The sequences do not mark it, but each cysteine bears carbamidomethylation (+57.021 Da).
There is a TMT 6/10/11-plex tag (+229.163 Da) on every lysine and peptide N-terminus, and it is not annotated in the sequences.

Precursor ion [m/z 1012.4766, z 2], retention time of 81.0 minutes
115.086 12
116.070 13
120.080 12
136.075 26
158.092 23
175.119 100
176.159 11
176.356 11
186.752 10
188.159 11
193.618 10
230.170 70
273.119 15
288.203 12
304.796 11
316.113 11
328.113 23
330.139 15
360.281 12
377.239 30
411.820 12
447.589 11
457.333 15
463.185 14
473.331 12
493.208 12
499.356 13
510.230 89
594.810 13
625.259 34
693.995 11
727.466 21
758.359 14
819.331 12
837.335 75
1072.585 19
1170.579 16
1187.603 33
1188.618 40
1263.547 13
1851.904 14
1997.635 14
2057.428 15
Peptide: IRLDETDDPDDYGDR, probability 99%
Modifications: only the fixed ones
Elemental formula: C81[13C]4H131N22[15N]O34
Theoretical neutral mass: 2022.9333 Da
Error: +2.6 ppm
Intensity explained: 62%
Bond coverage: 7 of 14
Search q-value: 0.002
From protein: Calpain-1 catalytic subunit (CAPN1, P07384)
Position in protein: 399-413
Organism: Homo sapiens
Observed mass: 2022.939 Da
Matched peaks:
115.086 12 ?
116.070 13 ?
120.080 12 ?
136.075 26 immonium Y
158.092 23 y1-17
175.119 100 y1
176.159 11 ?
176.356 11 ?
186.752 10 ?
188.159 11 ?
193.618 10 ?
230.170 70 cleaved tag
273.119 15 y2-17
288.203 12 ?
304.796 11 ?
316.113 11 ?
328.113 23 internal DDP
330.139 15 y3-17
360.281 12 ?
377.239 30 ?
411.820 12 ?
447.589 11 ?
457.333 15 ?
463.185 14 ?
473.331 12 ?
493.208 12 y4-17
499.356 13 b2
510.230 89 y4
594.810 13 ?
625.259 34 y5
693.995 11 ?
727.466 21 b4
758.359 14 ?
819.331 12 y7-18
837.335 75 y7
1072.585 19 b7
1170.579 16 b8-17
1187.603 33 b8
1188.618 40 ?
1263.547 13 ?
1851.904 14 ?
1997.635 14 ?
2057.428 15 ?

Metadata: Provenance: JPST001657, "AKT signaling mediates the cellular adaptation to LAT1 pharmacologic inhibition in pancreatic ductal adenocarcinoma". The sample was obtained from Homo sapiens. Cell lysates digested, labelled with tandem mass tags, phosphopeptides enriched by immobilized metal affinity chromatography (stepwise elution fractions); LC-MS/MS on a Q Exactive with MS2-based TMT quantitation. Conditions of this sample: strain: MIA PaCa-2; material: cells. Enzyme used for proteolysis: trypsin. Instrument for these spectra: Q Exactive.